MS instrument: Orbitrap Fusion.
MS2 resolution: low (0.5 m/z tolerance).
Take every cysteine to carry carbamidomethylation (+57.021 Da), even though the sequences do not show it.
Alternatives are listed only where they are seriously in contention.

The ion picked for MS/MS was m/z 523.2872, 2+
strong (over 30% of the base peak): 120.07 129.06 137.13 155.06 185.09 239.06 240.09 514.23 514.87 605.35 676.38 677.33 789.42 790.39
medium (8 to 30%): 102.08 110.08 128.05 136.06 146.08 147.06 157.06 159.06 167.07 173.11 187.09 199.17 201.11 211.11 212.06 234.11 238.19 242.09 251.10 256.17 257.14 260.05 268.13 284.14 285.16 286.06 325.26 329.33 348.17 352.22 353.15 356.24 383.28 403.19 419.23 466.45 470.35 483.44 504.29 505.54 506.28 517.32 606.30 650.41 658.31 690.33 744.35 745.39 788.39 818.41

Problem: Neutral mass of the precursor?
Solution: 1044.560 Da, found by subtracting 1.00728 from the m/z and multiplying the difference by 2.

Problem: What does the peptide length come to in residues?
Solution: A total of 9 residues.

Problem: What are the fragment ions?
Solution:
y6 676.38
y7 789.42
y5 605.35
y1 185.09
b2-17 240.09
b2-18 239.06
p-18^2 514.23
Imm-F 120.07
y6 13C 677.33
b3-17 353.15
y4 504.29
y2 256.17
y6-18 658.31
y3 403.19
y5 13C 606.30
y2-18 238.19
y1-18 167.07
b2 257.14
b3-18 352.22

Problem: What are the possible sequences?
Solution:
- QQIATTFAR(+10)	almost certain

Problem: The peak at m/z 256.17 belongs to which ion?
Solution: The signal at m/z 256.17 corresponds to y2, namely the last 2 residues (AR), charge 1+.

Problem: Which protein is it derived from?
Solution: Mitofusin-1 (MFN1, Q8IWA4), residues 671 to 679.

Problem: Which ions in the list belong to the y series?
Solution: y1, y2, y3, y4, y5, y6 and y7.

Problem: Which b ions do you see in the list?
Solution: b2.